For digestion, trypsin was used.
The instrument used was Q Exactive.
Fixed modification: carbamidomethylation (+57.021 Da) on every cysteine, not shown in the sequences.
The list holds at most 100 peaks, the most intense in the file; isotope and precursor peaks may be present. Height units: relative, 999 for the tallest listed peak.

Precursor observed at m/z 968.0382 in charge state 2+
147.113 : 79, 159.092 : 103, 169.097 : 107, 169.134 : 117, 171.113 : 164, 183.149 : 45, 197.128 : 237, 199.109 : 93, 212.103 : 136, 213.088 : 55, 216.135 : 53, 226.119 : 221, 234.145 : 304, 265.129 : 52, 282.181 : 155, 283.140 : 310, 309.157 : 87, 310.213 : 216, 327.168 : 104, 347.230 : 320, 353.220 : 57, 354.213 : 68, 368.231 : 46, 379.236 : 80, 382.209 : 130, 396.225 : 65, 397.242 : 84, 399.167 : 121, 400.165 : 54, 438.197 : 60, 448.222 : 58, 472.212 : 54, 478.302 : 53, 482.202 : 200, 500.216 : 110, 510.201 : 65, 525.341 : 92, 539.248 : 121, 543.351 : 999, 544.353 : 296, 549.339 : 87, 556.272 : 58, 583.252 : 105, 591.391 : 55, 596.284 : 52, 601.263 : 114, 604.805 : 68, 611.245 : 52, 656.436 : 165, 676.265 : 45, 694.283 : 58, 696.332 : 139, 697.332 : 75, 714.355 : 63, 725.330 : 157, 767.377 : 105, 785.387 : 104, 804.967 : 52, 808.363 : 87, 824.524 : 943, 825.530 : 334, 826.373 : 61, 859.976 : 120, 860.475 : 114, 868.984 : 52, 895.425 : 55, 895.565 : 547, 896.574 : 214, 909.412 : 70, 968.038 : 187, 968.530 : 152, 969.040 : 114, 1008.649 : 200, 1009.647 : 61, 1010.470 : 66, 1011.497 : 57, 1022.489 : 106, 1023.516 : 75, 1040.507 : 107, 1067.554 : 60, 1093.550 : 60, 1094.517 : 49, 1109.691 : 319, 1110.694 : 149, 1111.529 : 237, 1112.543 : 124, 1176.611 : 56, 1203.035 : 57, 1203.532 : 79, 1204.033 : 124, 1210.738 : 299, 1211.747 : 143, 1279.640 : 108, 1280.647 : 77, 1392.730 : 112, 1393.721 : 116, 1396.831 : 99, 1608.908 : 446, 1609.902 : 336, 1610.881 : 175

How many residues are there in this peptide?
18 residues in total.

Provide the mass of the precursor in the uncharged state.
M = (m/z − 1.00728) × 2 = 1934.062 Da.

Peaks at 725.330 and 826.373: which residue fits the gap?
The difference is 101.043, which corresponds to threonine (T), residue mass 101.048.

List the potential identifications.
TPQPDWTTIAPALPVLSK, probability 90%

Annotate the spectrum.
y1: 147.113
y2: 234.145
y3: 347.230
y5: 543.351
y6: 656.436
y8: 824.524
y9: 895.565
y10: 1008.649
y11: 1109.691
y12: 1210.738
y13: 1396.831
y15: 1608.908
y15++: 804.967
y16++: 868.984
b2: 199.109
b3: 327.168
b5: 539.248
b6: 725.330
b7: 826.373
b9: 1040.507
b12: 1279.640
b13: 1392.730
y2-H2O: 216.135
y5-H2O: 525.341
y16-H2O++: 859.976
b3-H2O: 309.157
b7-H2O: 808.363
b8-H2O: 909.412
b9-H2O: 1022.489
b10-NH3: 1094.517
a2: 171.113
a6: 697.332
prec++: 968.038
int(AP): 169.097
int(PV-CO): 169.134
int(PV): 197.128
int(PD): 213.088
int(PQ): 226.119
int(IAP): 282.181
int(LPV): 310.213
int(IAPA): 353.220
int(PALP): 379.236
int(PDW): 399.167
int(PQPD): 438.197
int(PALPV): 478.302
int(PDWT): 500.216
int(PALPVL): 591.391
int(PDWTT): 601.263
imm(W): 159.092
y5 M+1: 544.353
y8 M+1: 825.530
y16-H2O++ M+1: 860.475
y9 M+1: 896.574
y10 M+1: 1009.647
y11 M+1: 1110.694
y12 M+1: 1211.747
b12 M+1: 1280.647
y15 M+1: 1609.902